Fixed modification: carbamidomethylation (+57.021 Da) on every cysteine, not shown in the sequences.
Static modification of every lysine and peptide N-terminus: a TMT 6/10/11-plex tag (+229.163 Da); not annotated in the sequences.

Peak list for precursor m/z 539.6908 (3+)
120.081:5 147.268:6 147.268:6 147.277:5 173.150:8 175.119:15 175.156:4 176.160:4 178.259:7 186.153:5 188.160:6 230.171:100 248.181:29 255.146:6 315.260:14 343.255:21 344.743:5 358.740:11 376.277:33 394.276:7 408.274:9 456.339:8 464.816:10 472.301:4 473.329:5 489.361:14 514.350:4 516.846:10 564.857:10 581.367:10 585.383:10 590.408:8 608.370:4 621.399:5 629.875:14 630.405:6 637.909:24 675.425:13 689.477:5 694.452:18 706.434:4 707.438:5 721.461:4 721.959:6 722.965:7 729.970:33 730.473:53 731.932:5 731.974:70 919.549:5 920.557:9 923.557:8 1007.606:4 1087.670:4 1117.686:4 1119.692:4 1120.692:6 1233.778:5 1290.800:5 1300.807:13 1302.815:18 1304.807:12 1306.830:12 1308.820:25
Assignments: y1 376.277; y2 489.361; y4 675.425; y5^2+ 516.846; y6^2+ 581.367; y7^2+ 637.909; b1 343.255; b2 456.339; b3 585.383; b6^2+ 564.857; b7^2+ 621.399; a1 315.260; tag ion 230.171
Candidate: LLEKGELK [very high]
Modified residues: only the fixed ones
Calculated mass: 1616.0481 Da
Mass error: +1.5 ppm
Share of listed intensity explained: 34%
Bonds covered: 6 of 7
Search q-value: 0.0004
From protein: Structural maintenance of chromosomes protein (Smc2, A0A9J7JAN7)
Protein positions: 563-570
Species: Cricetulus griseus
Neutral mass: 1616.051 Da

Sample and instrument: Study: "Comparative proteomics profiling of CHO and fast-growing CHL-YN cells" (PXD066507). Sample from Cricetulus griseus. RIPA lysis, DTT/iodoacetamide, SP3 cleanup, on-bead trypsin digestion, TMT10plex labelling, pooling, basic reversed-phase fractionation into 24 fractions; nanoLC C18 90 min gradient, Orbitrap Fusion Lumos, data-dependent top-15 HCD MS2. Sample details: tmt channels: CHO-K1-IgG cells, CHL-YN-IgG cells, lung tissue (triplicates); fraction: 24. Digestion: trypsin. Instrument: Orbitrap Fusion Lumos (fragmentation by HCD).